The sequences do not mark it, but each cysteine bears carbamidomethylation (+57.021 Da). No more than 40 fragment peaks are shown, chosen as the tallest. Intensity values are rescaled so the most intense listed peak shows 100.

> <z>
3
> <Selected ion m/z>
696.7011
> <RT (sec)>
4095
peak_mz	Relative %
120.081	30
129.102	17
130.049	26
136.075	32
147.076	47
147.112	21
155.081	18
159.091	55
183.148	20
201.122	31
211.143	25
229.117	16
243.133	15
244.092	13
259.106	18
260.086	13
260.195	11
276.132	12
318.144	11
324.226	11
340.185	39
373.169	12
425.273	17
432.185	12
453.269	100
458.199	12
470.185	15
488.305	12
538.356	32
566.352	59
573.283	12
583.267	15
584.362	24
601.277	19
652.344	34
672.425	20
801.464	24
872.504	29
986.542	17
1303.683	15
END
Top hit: EVSDGIIAPGYNAEALEVLK
Conf.: 0.99
Precursor error: +1.3 ppm | Cleavages seen: 10 of 19 | Source protein: Bifunctional purine biosynthesis protein ATIC (LOC116304669, A0A6P8ITK9) | Residues: 340-359 | Order not fixed by the main ion series: E1-V2, S3-I6, I7-A8, P9-Y11, A15-L16, E17-V18
Fragment annotation: 129.102 y1-H2O, 136.075 Y immonium, 147.112 y1, 201.122 a2, 229.117 b2, 260.086 internal SDG, 260.195 y2, 318.144 internal PGY, 373.169 internal SDGI, 432.185 internal PGYN, 470.185 b5-H2O, 488.305 y4, 573.283 a6, 583.267 b6-H2O, 584.362 y5-NH3, 601.277 b6, 652.344 y12^2+, 672.425 y6, 801.464 y7, 872.504 y8, 986.542 y9, 1303.683 y12

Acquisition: Taxon: Actinia fragacea. Sample details: extract: SDT buffer protein extract, trypsin digest. Digested with trypsin. Mass spectrometer: Q Exactive HF.